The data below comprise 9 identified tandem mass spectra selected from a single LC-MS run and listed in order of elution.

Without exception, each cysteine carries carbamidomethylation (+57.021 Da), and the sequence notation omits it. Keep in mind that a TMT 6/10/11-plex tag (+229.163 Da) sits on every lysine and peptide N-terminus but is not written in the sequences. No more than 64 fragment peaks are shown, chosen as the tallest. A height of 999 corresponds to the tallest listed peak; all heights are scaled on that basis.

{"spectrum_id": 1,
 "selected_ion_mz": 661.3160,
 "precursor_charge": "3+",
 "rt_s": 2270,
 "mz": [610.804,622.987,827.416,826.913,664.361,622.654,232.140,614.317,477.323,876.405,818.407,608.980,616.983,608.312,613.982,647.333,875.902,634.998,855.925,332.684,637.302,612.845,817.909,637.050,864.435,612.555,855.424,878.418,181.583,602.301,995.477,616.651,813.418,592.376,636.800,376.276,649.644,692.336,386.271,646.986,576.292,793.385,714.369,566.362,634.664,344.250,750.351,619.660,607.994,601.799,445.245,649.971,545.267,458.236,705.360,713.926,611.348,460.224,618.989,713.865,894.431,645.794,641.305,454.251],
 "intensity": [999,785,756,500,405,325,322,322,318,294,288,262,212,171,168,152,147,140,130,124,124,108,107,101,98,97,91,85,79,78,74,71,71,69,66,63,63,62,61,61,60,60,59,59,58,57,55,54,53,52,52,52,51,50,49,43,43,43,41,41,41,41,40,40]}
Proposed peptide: RYDS(ph)RTTTFSPEGR
Reliability: firm
Alternative assignments: -
Bond coverage: 10 of 13
Measured neutral mass: 1980.926 Da
Assignments: y2 232.140; y4 458.236; y5 545.267; y6 692.336; y7 793.385; y8 894.431; y9 995.477; y10++ 576.292; b1 386.271; b3 664.361; b3++ 332.684; b12++ 875.902; y11-H3PO4++ 610.804; b3-NH3 647.333; b5-H3PO4++ 445.245; b8-H2O++ 636.800; b10-H3PO4++ 713.865; b12-H3PO4++ 826.913; b13-H3PO4++ 855.424; b10-H3PO4++ iso1 714.369; b12-H3PO4++ iso1 827.416; b13-H3PO4++ iso1 855.925; b12++ iso1 876.405

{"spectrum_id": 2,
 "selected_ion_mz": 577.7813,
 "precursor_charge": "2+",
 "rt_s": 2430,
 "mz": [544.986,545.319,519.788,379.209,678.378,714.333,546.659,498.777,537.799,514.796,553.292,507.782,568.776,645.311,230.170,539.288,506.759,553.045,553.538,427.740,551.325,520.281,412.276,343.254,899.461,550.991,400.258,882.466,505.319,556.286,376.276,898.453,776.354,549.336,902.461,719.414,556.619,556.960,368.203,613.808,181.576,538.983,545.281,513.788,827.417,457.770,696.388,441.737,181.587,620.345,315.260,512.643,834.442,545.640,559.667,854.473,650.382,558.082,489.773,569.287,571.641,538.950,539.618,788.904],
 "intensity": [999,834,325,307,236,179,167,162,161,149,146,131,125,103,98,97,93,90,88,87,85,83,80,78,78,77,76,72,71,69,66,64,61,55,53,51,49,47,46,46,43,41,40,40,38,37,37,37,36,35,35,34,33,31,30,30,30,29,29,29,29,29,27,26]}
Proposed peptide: LS(ph)HEGFR
Reliability: firm
Alternative assignments: -
Bond coverage: 3 of 6
Measured neutral mass: 1153.548 Da
Assignments: y3 379.209; y5 645.311; b1 343.254; b4 776.354; y6-H3PO4 714.333; b2-H3PO4 412.276; b3-H3PO4 549.336; b4-H3PO4 678.378; b5-H3PO4++ 368.203; b6-H3PO4 882.466; b6-H3PO4++ 441.737; a1 315.260; precursor-H2O++ 568.776; intact tag 230.170

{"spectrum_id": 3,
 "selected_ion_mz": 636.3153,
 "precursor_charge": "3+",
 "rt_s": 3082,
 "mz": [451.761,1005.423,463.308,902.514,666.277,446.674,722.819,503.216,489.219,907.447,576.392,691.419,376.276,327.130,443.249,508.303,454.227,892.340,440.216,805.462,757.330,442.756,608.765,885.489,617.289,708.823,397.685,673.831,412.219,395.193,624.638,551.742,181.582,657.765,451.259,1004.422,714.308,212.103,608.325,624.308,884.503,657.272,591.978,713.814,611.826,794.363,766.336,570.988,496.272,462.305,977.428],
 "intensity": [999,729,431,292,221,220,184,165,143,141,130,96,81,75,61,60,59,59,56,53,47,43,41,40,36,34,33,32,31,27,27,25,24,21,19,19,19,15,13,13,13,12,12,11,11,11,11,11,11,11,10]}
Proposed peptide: EHS(ph)NDIPNDISK
Reliability: firm
Alternative assignments: -
Bond coverage: 8 of 11
Measured neutral mass: 1905.924 Da
Assignments: y1 376.276; y2 463.308; y3 576.392; y4 691.419; y5 805.462; y6 902.514; y6++ 451.761; y7++ 508.303; b2 496.272; b5 892.340; b5++ 446.674; b6 1005.423; b6++ 503.216; b7++ 551.742; b8++ 608.765; b9++ 666.277; b10++ 722.819; b11++ 766.336; y6-H2O 884.503; y6-NH3 885.489; y6-H2O++ 442.756; y6-NH3++ 443.249; b5-H3PO4 794.363; b5-H3PO4++ 397.685; b6-H3PO4 907.447; b6-H3PO4++ 454.227; b9-H3PO4++ 617.289; b9-H2O++ 657.272; b9-NH3++ 657.765; b10-H3PO4++ 673.831; b10-H2O++ 713.814; b10-NH3++ 714.308; b11-H2O++ 757.330; a6 977.428; int(PN) 212.103; int(PND) 327.130; int(NDIP) 440.216

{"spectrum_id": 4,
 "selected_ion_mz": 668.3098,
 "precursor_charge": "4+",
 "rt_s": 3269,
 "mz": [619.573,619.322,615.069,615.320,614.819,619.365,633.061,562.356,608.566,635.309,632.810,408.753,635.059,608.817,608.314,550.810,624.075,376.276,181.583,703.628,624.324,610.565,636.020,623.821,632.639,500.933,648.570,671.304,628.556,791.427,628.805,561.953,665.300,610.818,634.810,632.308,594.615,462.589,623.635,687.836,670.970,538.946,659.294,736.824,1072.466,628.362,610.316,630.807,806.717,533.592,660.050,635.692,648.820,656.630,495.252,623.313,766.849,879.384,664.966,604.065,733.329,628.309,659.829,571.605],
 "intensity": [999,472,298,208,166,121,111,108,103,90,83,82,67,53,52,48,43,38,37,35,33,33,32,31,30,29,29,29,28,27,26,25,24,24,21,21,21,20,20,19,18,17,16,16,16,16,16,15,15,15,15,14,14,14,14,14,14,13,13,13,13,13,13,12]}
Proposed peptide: KNDNTS(ph)ERDNS(ph)NDWK
Reliability: good
Alternative assignments: KNDNT(ph)SERDNS(ph)NDWK [speculative]
Same sequence; the site is what is uncertain.
Bond coverage: 8 of 14
Measured neutral mass: 2669.210 Da
Assignments under the best match: y1 376.276; y2 562.356; y4 791.427; y6 1072.466; y9++ 736.824; b3++ 408.753; b8+++ 495.252; b9+++ 533.592; b10+++ 571.605; b13+++ 703.628; y8-H3PO4++ 623.313; y9-H3PO4++ 687.836; b6-H3PO4++ 550.810

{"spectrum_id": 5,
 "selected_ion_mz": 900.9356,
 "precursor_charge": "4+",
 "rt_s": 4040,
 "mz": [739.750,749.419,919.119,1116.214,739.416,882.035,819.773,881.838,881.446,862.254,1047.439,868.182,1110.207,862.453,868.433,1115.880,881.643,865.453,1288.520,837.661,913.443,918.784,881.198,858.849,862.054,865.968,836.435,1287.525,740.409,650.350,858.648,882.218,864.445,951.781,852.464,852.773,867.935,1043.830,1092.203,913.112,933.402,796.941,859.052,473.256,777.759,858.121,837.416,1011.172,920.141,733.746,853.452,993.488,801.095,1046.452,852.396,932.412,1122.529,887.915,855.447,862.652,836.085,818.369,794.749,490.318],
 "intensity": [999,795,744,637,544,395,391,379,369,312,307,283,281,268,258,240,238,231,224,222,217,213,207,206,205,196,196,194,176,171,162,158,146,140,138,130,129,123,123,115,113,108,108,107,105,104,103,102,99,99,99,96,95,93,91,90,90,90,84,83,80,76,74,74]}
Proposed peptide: NECNANNGS(ph)DKEHLKEEDVCNK
Reliability: firm
Alternative assignments: -
Bond coverage: 13 of 21
Measured neutral mass: 3599.713 Da
Assignments: y2 490.318; y3 650.350; y4 749.419; y5 864.445; y6 993.488; y7 1122.529; y9++ 796.941; y12+++ 739.416; y13+++ 777.759; b2 473.256; b5 818.369; b6 932.412; b7 1046.452; b10-H3PO4 1287.525; y12+++ iso1 739.750; b10-H3PO4 iso1 1288.520

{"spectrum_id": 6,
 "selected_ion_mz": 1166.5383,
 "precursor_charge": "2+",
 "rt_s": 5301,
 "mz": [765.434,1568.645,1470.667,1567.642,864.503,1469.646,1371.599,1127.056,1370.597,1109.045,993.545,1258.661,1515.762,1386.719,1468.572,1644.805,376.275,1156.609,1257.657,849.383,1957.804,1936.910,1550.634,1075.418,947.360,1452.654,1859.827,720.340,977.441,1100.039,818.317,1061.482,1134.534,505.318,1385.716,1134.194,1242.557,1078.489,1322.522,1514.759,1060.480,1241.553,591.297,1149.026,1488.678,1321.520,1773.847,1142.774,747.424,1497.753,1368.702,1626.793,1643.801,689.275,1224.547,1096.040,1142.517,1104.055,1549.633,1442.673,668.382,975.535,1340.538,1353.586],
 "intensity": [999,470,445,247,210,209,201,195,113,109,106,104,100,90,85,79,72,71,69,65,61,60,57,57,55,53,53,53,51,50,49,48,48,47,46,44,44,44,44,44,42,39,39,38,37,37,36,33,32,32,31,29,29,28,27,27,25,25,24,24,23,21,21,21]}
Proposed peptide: S(ph)YEEEQTYEVPYEK
Reliability: firm
Alternative assignments: -
Bond coverage: 11 of 13
Measured neutral mass: 2331.062 Da
Assignments: y1 376.275; y2 505.318; y3 668.382; y4 765.434; y5 864.503; y6 993.545; y7 1156.609; y8 1257.657; y9 1385.716; y10 1514.759; y11 1643.801; b3 689.275; b4 818.317; b5 947.360; b6 1075.418; b9 1468.572; b10 1567.642; y4-H2O 747.424; y6-H2O 975.535; b3-H3PO4 591.297; b4-H3PO4 720.340; b5-H3PO4 849.383; b6-H3PO4 977.441; b7-H3PO4 1078.489; b8-H3PO4 1241.553; b8-H2O 1321.520; b9-H3PO4 1370.597; b10-H2O 1549.633; b8-H3PO4 iso1 1242.557; y8 iso1 1258.661; b8-H2O iso1 1322.522

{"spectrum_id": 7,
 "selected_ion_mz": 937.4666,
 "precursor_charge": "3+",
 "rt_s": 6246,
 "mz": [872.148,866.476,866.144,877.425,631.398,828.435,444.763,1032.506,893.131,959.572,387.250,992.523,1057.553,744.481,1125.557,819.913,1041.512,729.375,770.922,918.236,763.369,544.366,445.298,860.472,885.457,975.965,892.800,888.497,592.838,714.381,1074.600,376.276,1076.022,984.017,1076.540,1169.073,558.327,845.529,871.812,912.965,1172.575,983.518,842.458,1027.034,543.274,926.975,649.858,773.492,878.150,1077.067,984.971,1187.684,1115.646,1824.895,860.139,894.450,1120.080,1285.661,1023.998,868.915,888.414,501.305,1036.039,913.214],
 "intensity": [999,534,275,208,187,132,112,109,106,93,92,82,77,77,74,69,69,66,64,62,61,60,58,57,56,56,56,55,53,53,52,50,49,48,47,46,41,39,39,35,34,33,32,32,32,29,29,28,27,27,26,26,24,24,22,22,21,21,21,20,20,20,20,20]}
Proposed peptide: KADDLNS(ph)NELDNTLSVS(ph)K
Reliability: firm
Alternative assignments: -
Bond coverage: 11 of 17
Measured neutral mass: 2809.378 Da
Assignments: y1 376.276; y2 543.274; y4 729.375; y5 842.458; y7 1057.553; y8 1172.575; y9 1285.661; b3 773.492; b3++ 387.250; b4++ 444.763; b5++ 501.305; b6 1115.646; b6++ 558.327; b9++ 763.369; b10++ 819.913; b11++ 877.425; b13++ 984.971; b14++ 1041.512; y2-H3PO4 445.298; y3-H3PO4 544.366; y4-H3PO4 631.398; y5-H3PO4 744.481; y6-H3PO4 845.529; y7-H3PO4 959.572; y8-H3PO4 1074.600; y9-H3PO4 1187.684; y14-H3PO4 1824.895; b7-H3PO4++ 592.838; b8-H3PO4++ 649.858; b9-H3PO4++ 714.381; b10-H3PO4++ 770.922; b11-H3PO4++ 828.435; b11-NH3++ 868.915; b12-H3PO4++ 885.457; b13-H2O++ 975.965; b14-H3PO4++ 992.523; b14-H2O++ 1032.506; b15-H3PO4++ 1036.039; b15-H2O++ 1076.022; b16-H2O++ 1125.557; b17-H3PO4++ 1169.073

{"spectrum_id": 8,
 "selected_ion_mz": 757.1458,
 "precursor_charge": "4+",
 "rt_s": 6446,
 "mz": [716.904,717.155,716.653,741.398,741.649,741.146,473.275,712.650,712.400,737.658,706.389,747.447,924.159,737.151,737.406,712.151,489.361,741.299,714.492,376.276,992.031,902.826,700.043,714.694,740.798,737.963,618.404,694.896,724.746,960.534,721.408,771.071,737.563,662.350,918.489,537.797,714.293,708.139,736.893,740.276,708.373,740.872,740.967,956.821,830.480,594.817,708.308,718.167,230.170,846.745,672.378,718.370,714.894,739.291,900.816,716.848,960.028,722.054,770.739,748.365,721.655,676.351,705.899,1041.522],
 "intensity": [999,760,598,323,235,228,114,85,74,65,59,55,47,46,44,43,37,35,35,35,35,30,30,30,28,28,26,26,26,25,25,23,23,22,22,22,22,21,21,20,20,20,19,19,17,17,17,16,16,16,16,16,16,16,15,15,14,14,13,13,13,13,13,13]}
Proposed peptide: ENKDENYEM(ox)KIT(ph)EELK
Reliability: good
Alternative assignments: -
Bond coverage: 11 of 15
Measured neutral mass: 3024.554 Da
Assignments: y1 376.276; y2 489.361; y3 618.404; y4 747.447; b4++ 473.275; b5++ 537.797; b6++ 594.817; b7++ 676.351; b8++ 740.872; b10+++ 662.350; b11+++ 700.043; y5-H3PO4 830.480; y12-H3PO4++ 992.031; precursor-CH4SO++++ 741.146; intact tag 230.170; precursor-CH4SO++++ iso1 741.398; precursor-CH4SO++++ iso2 741.649

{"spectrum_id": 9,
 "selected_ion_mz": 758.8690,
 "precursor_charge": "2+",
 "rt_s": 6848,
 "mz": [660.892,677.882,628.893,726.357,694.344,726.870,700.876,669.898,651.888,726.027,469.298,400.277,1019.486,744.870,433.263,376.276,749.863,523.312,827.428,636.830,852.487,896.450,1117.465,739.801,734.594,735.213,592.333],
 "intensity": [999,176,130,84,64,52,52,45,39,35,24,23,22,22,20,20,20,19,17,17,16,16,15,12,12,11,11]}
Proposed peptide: AVS(ph)FLS(ph)M(ox)K
Reliability: good
Alternative assignments: -
Bond coverage: 4 of 7
Measured neutral mass: 1515.723 Da
Assignments: y1 376.276; y2 523.312; y6 1117.465; b2 400.277; b5 827.428; y3-H3PO4 592.333; y5-H3PO4 852.487; y6-H3PO4 1019.486; b3-H3PO4 469.298; b6-H3PO4 896.450; precursor-CH4SO++ 726.870; precursor-H2O++ 749.863

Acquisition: Taxon: Plasmodium falciparum 3D7. Recorded for this sample: strain: 3D7 DiCre PP7-HA:loxP; material: schizonts (saponin-lysed parasite pellet); medium: RPMI 1640 with Albumax II in human erythrocytes; extract: SMOAC phosphopeptide enrichment, basic reversed-phase fractionation; tmt channels: vehicle (DMSO) vs rapamycin-induced PP7 disruption, 5 each; fraction: fraction 4. The sample was digested using trypsin. Spectra were acquired by CID fragmentation; the instrument was Orbitrap Eclipse.